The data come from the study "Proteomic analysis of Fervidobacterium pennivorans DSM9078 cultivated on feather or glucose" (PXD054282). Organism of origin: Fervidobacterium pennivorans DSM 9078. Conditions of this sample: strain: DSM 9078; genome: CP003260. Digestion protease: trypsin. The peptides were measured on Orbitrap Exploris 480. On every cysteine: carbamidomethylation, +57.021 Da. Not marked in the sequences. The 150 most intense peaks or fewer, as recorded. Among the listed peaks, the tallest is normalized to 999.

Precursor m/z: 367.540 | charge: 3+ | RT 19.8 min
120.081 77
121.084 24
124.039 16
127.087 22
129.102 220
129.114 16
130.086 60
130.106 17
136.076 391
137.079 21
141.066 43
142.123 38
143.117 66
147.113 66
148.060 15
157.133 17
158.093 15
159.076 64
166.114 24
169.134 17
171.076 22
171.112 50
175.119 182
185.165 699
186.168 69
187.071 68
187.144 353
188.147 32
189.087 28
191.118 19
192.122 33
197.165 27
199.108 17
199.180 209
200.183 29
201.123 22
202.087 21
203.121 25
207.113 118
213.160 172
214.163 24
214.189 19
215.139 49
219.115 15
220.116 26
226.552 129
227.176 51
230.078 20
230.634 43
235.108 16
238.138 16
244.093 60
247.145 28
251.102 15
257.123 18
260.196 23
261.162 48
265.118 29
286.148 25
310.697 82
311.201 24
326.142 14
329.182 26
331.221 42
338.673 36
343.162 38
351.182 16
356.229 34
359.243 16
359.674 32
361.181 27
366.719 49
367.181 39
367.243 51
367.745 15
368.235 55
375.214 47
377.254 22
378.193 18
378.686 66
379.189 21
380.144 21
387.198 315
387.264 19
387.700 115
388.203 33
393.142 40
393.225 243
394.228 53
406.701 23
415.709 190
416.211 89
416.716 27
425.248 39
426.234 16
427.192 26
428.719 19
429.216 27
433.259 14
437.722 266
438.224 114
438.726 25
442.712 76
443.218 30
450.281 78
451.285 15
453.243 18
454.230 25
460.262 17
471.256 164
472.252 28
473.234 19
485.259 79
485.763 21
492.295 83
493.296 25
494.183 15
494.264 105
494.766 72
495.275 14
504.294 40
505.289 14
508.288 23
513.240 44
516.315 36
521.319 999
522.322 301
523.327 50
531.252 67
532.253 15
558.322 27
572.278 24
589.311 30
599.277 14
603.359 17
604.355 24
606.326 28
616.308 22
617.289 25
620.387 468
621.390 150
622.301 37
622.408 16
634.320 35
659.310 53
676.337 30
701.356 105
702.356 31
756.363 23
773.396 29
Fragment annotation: R immonium 129.114 | y1-17 158.093 | y2^2+ 166.114 | y1 175.119 | a2 199.180 | a2 isotope 200.183 | b2 227.176 | y3^2+ 230.634 | y4-18^2+ 286.148 | y2 331.221 | y5^2+ 338.673 | y6-18^2+ 378.193 | y6-17^2+ 378.686 | y6-17^2+ isotope 379.189 | y6^2+ 387.198 | y6^2+ isotope 387.700 | y6^2+ 2nd isotope 388.203 | y7-18^2+ 428.719 | y7^2+ 437.722 | y7^2+ isotope 438.224 | y7^2+ 2nd isotope 438.726 | y3 460.262 | y8-18^2+ 485.259 | y8-18^2+ isotope 485.763 | y8^2+ 494.264 | y8^2+ isotope 494.766 | y4-17 572.278 | y4 589.311 | internal PSEER 599.277 | y5-17 659.310 | y5 676.337 | y6-17 756.363 | y6 773.396
Peptide call: LLTPSEERR
Certainty: 0.99
Other possibilities: none in contention
Modified residues: none
Chemical formula: C46H81N15O16
Monoisotopic mass: 1099.5986 Da
Bonds covered: 8 of 8
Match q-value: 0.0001
Stretches of unproven order: none